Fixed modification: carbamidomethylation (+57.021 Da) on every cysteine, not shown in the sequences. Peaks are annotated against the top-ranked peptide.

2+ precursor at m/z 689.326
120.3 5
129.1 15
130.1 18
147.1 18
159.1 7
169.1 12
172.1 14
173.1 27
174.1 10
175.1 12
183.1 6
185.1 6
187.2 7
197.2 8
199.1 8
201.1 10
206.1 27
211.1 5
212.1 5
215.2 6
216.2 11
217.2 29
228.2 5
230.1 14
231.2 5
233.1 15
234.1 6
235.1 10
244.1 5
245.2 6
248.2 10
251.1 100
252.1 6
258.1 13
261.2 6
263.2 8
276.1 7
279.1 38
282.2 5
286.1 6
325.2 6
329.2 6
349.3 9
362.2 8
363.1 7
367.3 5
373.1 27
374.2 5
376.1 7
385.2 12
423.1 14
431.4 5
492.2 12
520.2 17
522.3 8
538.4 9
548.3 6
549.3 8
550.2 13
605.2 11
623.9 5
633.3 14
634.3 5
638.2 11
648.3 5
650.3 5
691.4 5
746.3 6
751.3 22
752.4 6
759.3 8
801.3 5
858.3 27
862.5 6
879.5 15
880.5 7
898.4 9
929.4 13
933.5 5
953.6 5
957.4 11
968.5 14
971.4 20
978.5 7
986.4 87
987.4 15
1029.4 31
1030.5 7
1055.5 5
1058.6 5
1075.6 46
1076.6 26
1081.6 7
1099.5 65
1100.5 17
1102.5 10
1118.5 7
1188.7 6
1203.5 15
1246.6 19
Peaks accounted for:
  147.1 y1 +K
  248.2 y2 +T
  349.3 y3 +T
  759.3 y6 +SWD(na)
  929.4 y8 +GL
  986.4 y9 +G
  1099.5 y10 +I
  550.2 y10^2+
  1246.6 y11 +F
  623.9 y11^2+
  279.1 b2 +MF
  1029.4 b9
  129.1 y1-18
  130.1 y1-17
  230.1 y2-18
  968.5 y9-18
  1081.6 y10-18
  261.2 b2-18
  251.1 a2
  1102.5 a10
  1203.5 a11
  159.1 imm(W)
  987.4 y9 M+1
  1030.5 b9 M+1
  1100.5 y10 M+1
Possible identities:
- MFIGGLSWDTTK with a sodium ion in place of a proton (+21.982 Da) (unlocalised) 90%
From protein: Heterogeneous nuclear ribonucleoprotein D0 (HNRNPD, Q14103) | Position in protein: 99-110

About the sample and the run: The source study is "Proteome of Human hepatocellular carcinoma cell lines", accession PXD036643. The sample material stems from Homo sapiens. Conditions of this sample: run type: fraction series; strain: HCCLM3; material: cultured cells; health: hepatocellular carcinoma; medium: DMEM with 10% fetal bovine serum; extract: whole-cell lysate tryptic peptides, high-pH reversed-phase fractionated; fraction: 1. Digestion: trypsin. Instrument and fragmentation method: Q Exactive HF, HCD. The fragment scans are low resolution (about ±0.5 m/z).